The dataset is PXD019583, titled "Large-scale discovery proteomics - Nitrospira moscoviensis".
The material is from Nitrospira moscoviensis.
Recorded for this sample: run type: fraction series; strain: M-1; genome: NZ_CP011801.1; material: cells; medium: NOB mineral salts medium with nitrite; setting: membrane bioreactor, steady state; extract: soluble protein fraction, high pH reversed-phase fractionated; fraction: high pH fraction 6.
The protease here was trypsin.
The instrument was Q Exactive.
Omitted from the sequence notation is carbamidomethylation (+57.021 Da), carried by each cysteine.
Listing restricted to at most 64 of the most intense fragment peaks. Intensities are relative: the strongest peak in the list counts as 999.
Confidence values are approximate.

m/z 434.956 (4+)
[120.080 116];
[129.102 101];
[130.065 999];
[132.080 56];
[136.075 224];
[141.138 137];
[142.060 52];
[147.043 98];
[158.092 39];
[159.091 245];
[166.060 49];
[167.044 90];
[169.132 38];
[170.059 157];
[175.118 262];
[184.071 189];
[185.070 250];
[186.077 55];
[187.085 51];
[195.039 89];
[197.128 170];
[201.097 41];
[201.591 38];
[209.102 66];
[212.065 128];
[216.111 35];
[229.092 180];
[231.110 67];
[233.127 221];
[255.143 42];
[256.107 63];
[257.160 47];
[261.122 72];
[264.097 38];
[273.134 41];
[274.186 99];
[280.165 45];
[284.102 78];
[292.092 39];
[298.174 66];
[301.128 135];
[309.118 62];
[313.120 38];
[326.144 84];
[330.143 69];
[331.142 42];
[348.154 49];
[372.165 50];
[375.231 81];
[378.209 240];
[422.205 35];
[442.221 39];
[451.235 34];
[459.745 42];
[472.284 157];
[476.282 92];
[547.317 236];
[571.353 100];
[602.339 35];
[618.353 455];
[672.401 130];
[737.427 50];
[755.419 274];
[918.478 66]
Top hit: NNPYSGWYHAATTVR - confident, 99%
Modified residues: none | Calculated monoisotopic mass: 1735.8067 Da | Taxon: Nitrospira moscoviensis | Residues the ladder does not order: Y4-W7
Peak labels: 136.08 imm. Y, 158.09 y1-NH3, 159.09 imm. W, 175.12 y1, 201.10 a2, 212.07 b2-NH3, 229.09 b2, 257.16 y2-NH3, 274.19 y2, 309.12 b3-NH3, 326.14 b3, 330.14 internal PYS-H2O, 348.15 internal PYS, 372.17 internal YHA, 375.23 y3, 378.21 y7^2+, 459.75 y8^2+, 476.28 y4, 547.32 y5, 618.35 y6, 918.48 y8